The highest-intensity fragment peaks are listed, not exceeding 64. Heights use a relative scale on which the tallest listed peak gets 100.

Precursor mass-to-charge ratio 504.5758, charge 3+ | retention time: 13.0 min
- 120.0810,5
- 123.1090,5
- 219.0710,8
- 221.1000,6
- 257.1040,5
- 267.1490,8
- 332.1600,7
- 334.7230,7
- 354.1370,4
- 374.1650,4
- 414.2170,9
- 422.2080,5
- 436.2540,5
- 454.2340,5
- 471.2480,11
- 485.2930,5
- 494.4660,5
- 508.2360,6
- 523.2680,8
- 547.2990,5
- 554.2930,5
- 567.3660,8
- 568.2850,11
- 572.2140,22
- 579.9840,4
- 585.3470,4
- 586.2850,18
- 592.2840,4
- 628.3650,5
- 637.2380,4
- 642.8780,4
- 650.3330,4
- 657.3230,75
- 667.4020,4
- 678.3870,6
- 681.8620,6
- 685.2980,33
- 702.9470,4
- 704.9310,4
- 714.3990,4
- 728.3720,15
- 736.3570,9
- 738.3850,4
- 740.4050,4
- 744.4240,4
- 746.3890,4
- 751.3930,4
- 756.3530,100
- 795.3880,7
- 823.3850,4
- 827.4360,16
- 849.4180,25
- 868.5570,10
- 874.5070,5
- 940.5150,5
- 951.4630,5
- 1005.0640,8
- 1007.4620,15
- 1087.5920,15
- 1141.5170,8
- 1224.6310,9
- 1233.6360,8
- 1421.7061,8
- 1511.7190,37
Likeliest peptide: KNDLDAVALM[Oxidation]HPDG
Probability: 98%
Monoisotopic mass: 1510.7086 Da | Mass error: -2.0 ppm | Explained intensity: 36% | Observed mass: 1510.706 Da | Residues whose order the peaks leave open: K1-D5, V7-A8, M10-G14
Annotated peaks: 332.1600 internal ALM[Oxidation], 414.2170 b8(2+), 454.2340 b4-NH3, 568.2850 b5-H2O, 572.2140 y5, 586.2850 b5, 657.3230 b6, 685.2980 y6, 738.3850 b7-H2O, 827.4360 b8, 940.5150 b9, 1511.7190 precursor

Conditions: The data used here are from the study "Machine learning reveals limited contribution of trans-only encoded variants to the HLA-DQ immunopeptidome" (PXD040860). Derived from Homo sapiens. Experimental condition: run type: fraction series; strain: IHW09031; material: HLA-homozygous B lymphoblastoid cells; medium: RPMI with 15% fetal bovine serum and sodium pyruvate; extract: HLA-DQ-bound peptides (SPVL3 antibody affinity eluate); fraction: RP-HPLC fraction 21. Note that the peptides were measured with no protease digestion. Instrument: TripleTOF 5600.